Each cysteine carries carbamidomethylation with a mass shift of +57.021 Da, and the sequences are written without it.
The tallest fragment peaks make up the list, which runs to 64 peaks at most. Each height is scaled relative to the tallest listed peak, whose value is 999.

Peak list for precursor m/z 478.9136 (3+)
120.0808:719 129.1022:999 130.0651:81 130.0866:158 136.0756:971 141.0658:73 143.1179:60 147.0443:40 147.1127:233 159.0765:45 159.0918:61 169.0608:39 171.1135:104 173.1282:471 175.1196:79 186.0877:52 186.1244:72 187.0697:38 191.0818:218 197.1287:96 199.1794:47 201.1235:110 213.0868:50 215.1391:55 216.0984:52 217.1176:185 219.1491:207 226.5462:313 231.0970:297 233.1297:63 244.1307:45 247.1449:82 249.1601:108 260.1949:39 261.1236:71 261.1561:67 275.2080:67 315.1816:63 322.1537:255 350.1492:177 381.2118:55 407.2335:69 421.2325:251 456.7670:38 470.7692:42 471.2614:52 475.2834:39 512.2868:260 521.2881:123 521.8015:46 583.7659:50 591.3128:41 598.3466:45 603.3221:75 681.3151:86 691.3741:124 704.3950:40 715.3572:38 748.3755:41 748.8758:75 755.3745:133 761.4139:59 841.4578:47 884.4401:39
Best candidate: YGKEIIHVTYPD
Chance of being right: 0.99
Alternative assignments: none found
Elemental formula: C67H99N15O20
Calculated monoisotopic mass: 1433.7191 Da
Precursor error: -0.1 ppm
Matched intensity: 24%
Bond coverage: 6 of 11
From protein: DUF3798 domain-containing protein (Ferpe_1690, H9UE05)
Protein positions: 49-60
Neutral mass: 1433.719 Da
Order not shown by the fragments: Y1-I5, P11-D12
Assignments:
* 231.0970 = y2
* 591.3128 = b5
* 704.3950 = b6
* 841.4578 = b7
* 421.2325 = b7++
* 470.7692 = b8++
* 521.2881 = b9++
* 213.0868 = y2-H2O
* 512.2868 = b9-H2O++
* 136.0756 = Imm-Y

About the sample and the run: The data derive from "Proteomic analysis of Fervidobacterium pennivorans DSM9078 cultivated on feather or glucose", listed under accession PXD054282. The analysed material came from Fervidobacterium pennivorans DSM 9078. Experimental condition: strain: DSM 9078; genome: CP003260. The proteins were cleaved with trypsin. Acquisition instrument: Orbitrap Exploris 480.